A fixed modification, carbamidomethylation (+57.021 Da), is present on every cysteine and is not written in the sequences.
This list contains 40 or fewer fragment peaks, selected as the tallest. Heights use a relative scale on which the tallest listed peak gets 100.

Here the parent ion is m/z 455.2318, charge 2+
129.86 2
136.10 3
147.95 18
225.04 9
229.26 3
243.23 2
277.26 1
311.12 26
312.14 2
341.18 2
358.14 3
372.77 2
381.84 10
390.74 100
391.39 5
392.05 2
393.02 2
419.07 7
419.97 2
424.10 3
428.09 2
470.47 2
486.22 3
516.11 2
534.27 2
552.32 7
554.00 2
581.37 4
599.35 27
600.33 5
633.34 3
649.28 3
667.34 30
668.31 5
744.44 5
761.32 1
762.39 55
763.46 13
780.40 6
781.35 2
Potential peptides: {"EDIKYLE": 0.70, "EIDKYLE": 0.20}
Ions assigned, assuming the first:
- immonium Y, 136.10
- y1, 147.95
- b3, 358.14
- b6++ or y6-H2O++, 381.84
- y6++, 390.74
- y3, 424.10
- b4, 486.22
- y4, 552.32
- b5, 649.28
- b6-H2O, 744.44
- b6, 762.39
- b6 13C, 763.46
- y6, 780.40
- y6 13C, 781.35

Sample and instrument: Organism(s): Schizosaccharomyces pombe OY26. Sample details: strain: oy26; material: whole cell lysate; extract: in-gel digest with GluC. Protease for the digest: Glu-C. The instrument in this experiment was LTQ Orbitrap Elite; ions were fragmented by CID. MS2 resolution: low (0.5 m/z tolerance).